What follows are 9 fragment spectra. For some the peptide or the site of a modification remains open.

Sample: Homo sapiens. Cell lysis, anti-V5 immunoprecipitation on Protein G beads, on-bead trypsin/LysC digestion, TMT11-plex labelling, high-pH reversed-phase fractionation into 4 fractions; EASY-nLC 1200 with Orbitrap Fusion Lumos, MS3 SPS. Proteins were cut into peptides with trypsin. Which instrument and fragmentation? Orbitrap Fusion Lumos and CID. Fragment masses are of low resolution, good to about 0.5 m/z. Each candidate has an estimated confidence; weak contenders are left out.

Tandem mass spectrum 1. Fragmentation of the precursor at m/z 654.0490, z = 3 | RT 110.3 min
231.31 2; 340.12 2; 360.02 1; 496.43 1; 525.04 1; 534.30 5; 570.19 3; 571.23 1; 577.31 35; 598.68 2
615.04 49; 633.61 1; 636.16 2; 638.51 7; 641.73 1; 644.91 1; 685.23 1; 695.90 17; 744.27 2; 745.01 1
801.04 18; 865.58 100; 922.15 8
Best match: (tmt)-AQLVVIAHDVDPIELV [high]
Error: +0.4 ppm; Bond coverage: 6 of 15; Specificity: one end was not made by the enzyme
Labelled peaks:
231.31 2 ?; 340.12 2 ?; 360.02 1 ?; 496.43 1 ?; 525.04 1 ?; 534.30 5 ?; 570.19 3 y5; 571.23 1 y5 isotope; 577.31 35 ?; 598.68 2 ?
615.04 49 ?; 633.61 1 ?; 636.16 2 ?; 638.51 7 b10^2; 641.73 1 ?; 644.91 1 ?; 685.23 1 ?; 695.90 17 b11^2; 744.27 2 b12^2; 745.01 1 ?
801.04 18 b13^2; 865.58 100 b14^2; 922.15 8 b15^2

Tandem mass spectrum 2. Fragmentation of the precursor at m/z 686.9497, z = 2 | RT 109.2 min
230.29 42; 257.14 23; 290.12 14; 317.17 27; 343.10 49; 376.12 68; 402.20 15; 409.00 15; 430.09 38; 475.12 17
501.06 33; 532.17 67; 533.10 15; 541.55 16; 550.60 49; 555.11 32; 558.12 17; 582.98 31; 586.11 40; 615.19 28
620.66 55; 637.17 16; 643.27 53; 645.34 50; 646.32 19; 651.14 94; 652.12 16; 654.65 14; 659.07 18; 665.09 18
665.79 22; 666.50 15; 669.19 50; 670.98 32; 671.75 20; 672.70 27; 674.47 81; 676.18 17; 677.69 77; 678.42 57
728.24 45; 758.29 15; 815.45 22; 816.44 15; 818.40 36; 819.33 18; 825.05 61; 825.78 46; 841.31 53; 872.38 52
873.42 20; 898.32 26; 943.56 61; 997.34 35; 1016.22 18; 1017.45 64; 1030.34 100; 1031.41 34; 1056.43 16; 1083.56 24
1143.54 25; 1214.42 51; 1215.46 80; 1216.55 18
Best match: (tmt)-SLAGGIIGVK(tmt) [very high]
Error: -0.5 ppm; Bond coverage: 9 of 9; Specificity: one end was not made by the enzyme
Labelled peaks:
230.29 42 ?; 257.14 23 ?; 290.12 14 ?; 317.17 27 b1; 343.10 49 ?; 376.12 68 y1; 402.20 15 a2; 409.00 15 ?; 430.09 38 b2; 475.12 17 y2
501.06 33 b3; 532.17 67 y3; 533.10 15 y3 isotope; 541.55 16 ?; 550.60 49 ?; 555.11 32 ?; 558.12 17 b4; 582.98 31 ?; 586.11 40 ?; 615.19 28 b5
620.66 55 ?; 637.17 16 ?; 643.27 53 ?; 645.34 50 y4; 646.32 19 y4 isotope; 651.14 94 ?; 652.12 16 ?; 654.65 14 ?; 659.07 18 ?; 665.09 18 ?
665.79 22 ?; 666.50 15 ?; 669.19 50 ?; 670.98 32 ?; 671.75 20 ?; 672.70 27 ?; 674.47 81 ?; 676.18 17 ?; 677.69 77 parent-H2O^2; 678.42 57 ?
728.24 45 b6; 758.29 15 y5; 815.45 22 y6; 816.44 15 y6 isotope; 818.40 36 ?; 819.33 18 ?; 825.05 61 ?; 825.78 46 ?; 841.31 53 b7; 872.38 52 y7
873.42 20 y7 isotope; 898.32 26 b8; 943.56 61 y8; 997.34 35 b9; 1016.22 18 ?; 1017.45 64 ?; 1030.34 100 ?; 1031.41 34 ?; 1056.43 16 y9; 1083.56 24 ?
1143.54 25 ?; 1214.42 51 ?; 1215.46 80 ?; 1216.55 18 ?

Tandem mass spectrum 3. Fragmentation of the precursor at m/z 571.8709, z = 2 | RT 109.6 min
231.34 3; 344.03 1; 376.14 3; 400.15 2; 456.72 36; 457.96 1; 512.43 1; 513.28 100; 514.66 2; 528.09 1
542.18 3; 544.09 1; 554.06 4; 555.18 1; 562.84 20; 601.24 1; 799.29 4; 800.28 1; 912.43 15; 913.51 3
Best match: (tmt)-QLASGLLLV [very high]
Error: -0.1 ppm; Bond coverage: 3 of 8; Specificity: one end was not made by the enzyme
Labelled peaks:
231.34 3 ?; 344.03 1 y3; 376.14 3 ?; 400.15 2 ?; 456.72 36 ?; 457.96 1 ?; 512.43 1 ?; 513.28 100 ?; 514.66 2 ?; 528.09 1 ?
542.18 3 b3; 544.09 1 ?; 554.06 4 ?; 555.18 1 ?; 562.84 20 parent-H2O^2; 601.24 1 ?; 799.29 4 b6; 800.28 1 b6 isotope; 912.43 15 b7; 913.51 3 b7 isotope

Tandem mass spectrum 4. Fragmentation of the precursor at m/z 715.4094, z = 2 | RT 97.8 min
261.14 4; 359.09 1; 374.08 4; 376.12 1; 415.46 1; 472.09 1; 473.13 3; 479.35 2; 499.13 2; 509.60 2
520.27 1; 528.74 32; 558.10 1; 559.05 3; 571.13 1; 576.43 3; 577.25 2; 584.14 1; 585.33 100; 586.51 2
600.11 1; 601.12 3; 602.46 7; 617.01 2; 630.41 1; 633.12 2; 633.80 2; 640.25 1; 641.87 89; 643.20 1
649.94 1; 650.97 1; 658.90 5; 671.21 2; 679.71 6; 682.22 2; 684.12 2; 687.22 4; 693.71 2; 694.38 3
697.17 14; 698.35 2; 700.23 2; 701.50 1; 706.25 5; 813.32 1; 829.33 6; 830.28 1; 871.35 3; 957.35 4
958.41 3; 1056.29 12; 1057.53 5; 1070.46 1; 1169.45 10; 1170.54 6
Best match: (tmt)-ESIGNVQVLLE [high]
Error: +1.1 ppm; Bond coverage: 5 of 10; Specificity: one end was not made by the enzyme
Labelled peaks:
261.14 4 y2; 359.09 1 ?; 374.08 4 y3; 376.12 1 ?; 415.46 1 ?; 472.09 1 ?; 473.13 3 y4; 479.35 2 ?; 499.13 2 ?; 509.60 2 ?
520.27 1 ?; 528.74 32 ?; 558.10 1 ?; 559.05 3 b3; 571.13 1 ?; 576.43 3 ?; 577.25 2 ?; 584.14 1 ?; 585.33 100 ?; 586.51 2 ?
600.11 1 ?; 601.12 3 y5; 602.46 7 ?; 617.01 2 ?; 630.41 1 ?; 633.12 2 ?; 633.80 2 ?; 640.25 1 ?; 641.87 89 ?; 643.20 1 ?
649.94 1 ?; 650.97 1 ?; 658.90 5 ?; 671.21 2 ?; 679.71 6 ?; 682.22 2 ?; 684.12 2 ?; 687.22 4 ?; 693.71 2 ?; 694.38 3 ?
697.17 14 ?; 698.35 2 ?; 700.23 2 ?; 701.50 1 ?; 706.25 5 parent-H2O^2; 813.32 1 ?; 829.33 6 b6; 830.28 1 b6 isotope; 871.35 3 y8; 957.35 4 b7
958.41 3 b7 isotope; 1056.29 12 b8; 1057.53 5 ?; 1070.46 1 ?; 1169.45 10 b9; 1170.54 6 b9 isotope

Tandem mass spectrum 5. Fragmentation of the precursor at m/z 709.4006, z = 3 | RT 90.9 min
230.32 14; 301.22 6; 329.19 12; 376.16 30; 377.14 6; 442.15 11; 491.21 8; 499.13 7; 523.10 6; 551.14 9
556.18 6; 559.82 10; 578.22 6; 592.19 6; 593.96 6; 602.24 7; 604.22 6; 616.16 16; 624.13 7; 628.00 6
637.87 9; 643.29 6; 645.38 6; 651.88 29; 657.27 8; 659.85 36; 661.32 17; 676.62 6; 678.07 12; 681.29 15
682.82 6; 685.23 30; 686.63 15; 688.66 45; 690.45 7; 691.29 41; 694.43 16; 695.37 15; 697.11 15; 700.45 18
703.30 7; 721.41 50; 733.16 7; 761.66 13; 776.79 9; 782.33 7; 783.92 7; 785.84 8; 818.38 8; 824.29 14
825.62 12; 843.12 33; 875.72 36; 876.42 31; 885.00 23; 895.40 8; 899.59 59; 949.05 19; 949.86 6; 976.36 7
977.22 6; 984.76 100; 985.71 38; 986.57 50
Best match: none found

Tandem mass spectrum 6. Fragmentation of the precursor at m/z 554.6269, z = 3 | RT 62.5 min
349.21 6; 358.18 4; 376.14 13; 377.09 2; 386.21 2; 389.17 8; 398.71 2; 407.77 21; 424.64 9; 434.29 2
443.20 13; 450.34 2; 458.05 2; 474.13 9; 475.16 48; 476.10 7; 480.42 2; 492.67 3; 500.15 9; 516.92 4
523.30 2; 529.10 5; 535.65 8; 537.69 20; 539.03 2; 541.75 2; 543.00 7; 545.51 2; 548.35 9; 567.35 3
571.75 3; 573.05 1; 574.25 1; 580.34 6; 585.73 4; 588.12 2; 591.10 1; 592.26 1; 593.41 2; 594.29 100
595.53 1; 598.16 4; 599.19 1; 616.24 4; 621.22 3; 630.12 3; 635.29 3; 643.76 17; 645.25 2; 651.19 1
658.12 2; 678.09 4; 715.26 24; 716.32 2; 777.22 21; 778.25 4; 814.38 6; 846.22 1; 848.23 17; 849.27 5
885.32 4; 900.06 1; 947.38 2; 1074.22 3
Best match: (tmt)-TTPSVVAFTAD(-h2o)GER [low] / (tmt)-TTPSVVAFT(-h2o)ADGER [very low] / (tmt)-TTPSVVAFTADGE(-h2o)R [very low]
Labelled peaks, assuming the first:
349.21 6 ?; 358.18 4 ?; 376.14 13 ?; 377.09 2 ?; 386.21 2 ?; 389.17 8 y7^2; 398.71 2 ?; 407.77 21 b6^2; 424.64 9 y8^2; 434.29 2 ?
443.20 13 b7^2; 450.34 2 ?; 458.05 2 ?; 474.13 9 y9^2; 475.16 48 ?; 476.10 7 ?; 480.42 2 ?; 492.67 3 ?; 500.15 9 ?; 516.92 4 b8^2
523.30 2 ?; 529.10 5 ?; 535.65 8 ?; 537.69 20 ?; 539.03 2 ?; 541.75 2 ?; 543.00 7 ?; 545.51 2 ?; 548.35 9 ?; 567.35 3 ?
571.75 3 ?; 573.05 1 ?; 574.25 1 ?; 580.34 6 ?; 585.73 4 ?; 588.12 2 ?; 591.10 1 ?; 592.26 1 ?; 593.41 2 ?; 594.29 100 b10-H2O^2 or b10-NH3^2
595.53 1 ?; 598.16 4 b4-H2O; 599.19 1 b4-H2O isotope; 616.24 4 b4; 621.22 3 ?; 630.12 3 y6; 635.29 3 ?; 643.76 17 ?; 645.25 2 ?; 651.19 1 ?
658.12 2 ?; 678.09 4 ?; 715.26 24 b5; 716.32 2 b5 isotope; 777.22 21 y7; 778.25 4 y7 isotope; 814.38 6 b6; 846.22 1 ?; 848.23 17 y8; 849.27 5 y8 isotope
885.32 4 b7; 900.06 1 ?; 947.38 2 y9; 1074.22 3 ?

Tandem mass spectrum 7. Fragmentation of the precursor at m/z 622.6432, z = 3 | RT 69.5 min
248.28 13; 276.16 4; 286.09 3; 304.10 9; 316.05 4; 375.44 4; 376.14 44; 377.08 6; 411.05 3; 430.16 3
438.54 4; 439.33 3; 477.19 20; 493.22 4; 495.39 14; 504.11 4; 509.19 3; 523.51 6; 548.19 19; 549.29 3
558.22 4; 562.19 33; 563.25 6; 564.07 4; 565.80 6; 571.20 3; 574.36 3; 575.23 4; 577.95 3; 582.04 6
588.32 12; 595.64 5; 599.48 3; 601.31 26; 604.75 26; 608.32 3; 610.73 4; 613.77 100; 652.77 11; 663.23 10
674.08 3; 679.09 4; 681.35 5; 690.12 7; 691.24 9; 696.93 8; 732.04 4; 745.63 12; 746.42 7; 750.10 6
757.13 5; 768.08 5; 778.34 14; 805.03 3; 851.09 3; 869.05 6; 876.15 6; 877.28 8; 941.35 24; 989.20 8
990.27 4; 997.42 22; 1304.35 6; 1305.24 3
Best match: M(ox)ATEVAADALGEEWK(tmt) [very high]
Error: -0.1 ppm; Bond coverage: 7 of 14
Labelled peaks:
248.28 13 ?; 276.16 4 ?; 286.09 3 ?; 304.10 9 ?; 316.05 4 ?; 375.44 4 ?; 376.14 44 y1; 377.08 6 y1 isotope; 411.05 3 ?; 430.16 3 ?
438.54 4 b9^2; 439.33 3 ?; 477.19 20 ?; 493.22 4 ?; 495.39 14 b10^2; 504.11 4 ?; 509.19 3 ?; 523.51 6 ?; 548.19 19 b5; 549.29 3 b5 isotope
558.22 4 ?; 562.19 33 y2; 563.25 6 y2 isotope; 564.07 4 ?; 565.80 6 ?; 571.20 3 ?; 574.36 3 ?; 575.23 4 ?; 577.95 3 ?; 582.04 6 ?
588.32 12 b12^2; 595.64 5 ?; 599.48 3 ?; 601.31 26 ?; 604.75 26 ?; 608.32 3 ?; 610.73 4 ?; 613.77 100 ?; 652.77 11 b13^2; 663.23 10 ?
674.08 3 ?; 679.09 4 ?; 681.35 5 ?; 690.12 7 b7; 691.24 9 y3; 696.93 8 ?; 732.04 4 ?; 745.63 12 b14^2; 746.42 7 ?; 750.10 6 ?
757.13 5 ?; 768.08 5 ?; 778.34 14 ?; 805.03 3 ?; 851.09 3 ?; 869.05 6 ?; 876.15 6 b9; 877.28 8 y5; 941.35 24 ?; 989.20 8 b10
990.27 4 ?; 997.42 22 ?; 1304.35 6 b13; 1305.24 3 b13 isotope

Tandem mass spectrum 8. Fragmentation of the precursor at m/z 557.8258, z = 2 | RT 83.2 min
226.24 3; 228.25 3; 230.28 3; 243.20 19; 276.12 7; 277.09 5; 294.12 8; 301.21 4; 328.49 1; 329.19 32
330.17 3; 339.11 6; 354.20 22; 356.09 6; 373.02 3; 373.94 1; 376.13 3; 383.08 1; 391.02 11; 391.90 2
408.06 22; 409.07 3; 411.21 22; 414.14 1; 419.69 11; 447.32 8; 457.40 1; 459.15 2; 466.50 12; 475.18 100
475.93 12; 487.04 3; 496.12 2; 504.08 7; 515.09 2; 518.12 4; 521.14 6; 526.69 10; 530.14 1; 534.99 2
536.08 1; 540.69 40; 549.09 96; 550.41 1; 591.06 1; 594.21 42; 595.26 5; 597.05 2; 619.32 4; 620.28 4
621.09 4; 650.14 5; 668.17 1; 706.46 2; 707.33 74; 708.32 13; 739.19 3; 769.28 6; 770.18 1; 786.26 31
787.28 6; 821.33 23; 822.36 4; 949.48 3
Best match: (tmt)-VPPAINQF [very high]
Error: -1.3 ppm; Bond coverage: 5 of 7; Specificity: one end was not made by the enzyme
Labelled peaks:
226.24 3 ?; 228.25 3 ?; 230.28 3 ?; 243.20 19 ?; 276.12 7 y2-H2O; 277.09 5 ?; 294.12 8 y2; 301.21 4 a1; 328.49 1 ?; 329.19 32 b1
330.17 3 ?; 339.11 6 ?; 354.20 22 ?; 356.09 6 ?; 373.02 3 ?; 373.94 1 ?; 376.13 3 ?; 383.08 1 ?; 391.02 11 y3-NH3; 391.90 2 y3-NH3 isotope
408.06 22 y3; 409.07 3 y3 isotope; 411.21 22 ?; 414.14 1 ?; 419.69 11 ?; 447.32 8 ?; 457.40 1 ?; 459.15 2 ?; 466.50 12 ?; 475.18 100 ?
475.93 12 ?; 487.04 3 ?; 496.12 2 ?; 504.08 7 y4-NH3; 515.09 2 ?; 518.12 4 ?; 521.14 6 y4; 526.69 10 ?; 530.14 1 ?; 534.99 2 ?
536.08 1 ?; 540.69 40 ?; 549.09 96 parent-H2O^2; 550.41 1 ?; 591.06 1 ?; 594.21 42 b4; 595.26 5 b4 isotope; 597.05 2 ?; 619.32 4 ?; 620.28 4 ?
621.09 4 ?; 650.14 5 ?; 668.17 1 ?; 706.46 2 ?; 707.33 74 b5; 708.32 13 b5 isotope; 739.19 3 ?; 769.28 6 y7-NH3; 770.18 1 y7-NH3 isotope; 786.26 31 y7
787.28 6 y7 isotope; 821.33 23 b6; 822.36 4 b6 isotope; 949.48 3 b7

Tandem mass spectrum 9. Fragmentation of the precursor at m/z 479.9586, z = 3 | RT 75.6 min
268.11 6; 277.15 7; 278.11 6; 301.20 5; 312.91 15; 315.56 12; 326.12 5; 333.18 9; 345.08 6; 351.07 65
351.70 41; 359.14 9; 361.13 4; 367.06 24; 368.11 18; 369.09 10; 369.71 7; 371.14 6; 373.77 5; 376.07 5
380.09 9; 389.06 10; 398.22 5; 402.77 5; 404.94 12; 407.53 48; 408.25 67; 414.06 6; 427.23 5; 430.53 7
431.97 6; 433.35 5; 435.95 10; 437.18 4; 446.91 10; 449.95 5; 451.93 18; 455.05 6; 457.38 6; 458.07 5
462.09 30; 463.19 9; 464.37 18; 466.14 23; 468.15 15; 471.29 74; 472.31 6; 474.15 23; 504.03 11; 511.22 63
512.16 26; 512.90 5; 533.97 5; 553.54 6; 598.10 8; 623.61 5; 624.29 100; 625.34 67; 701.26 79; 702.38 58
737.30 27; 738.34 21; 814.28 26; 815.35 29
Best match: unknown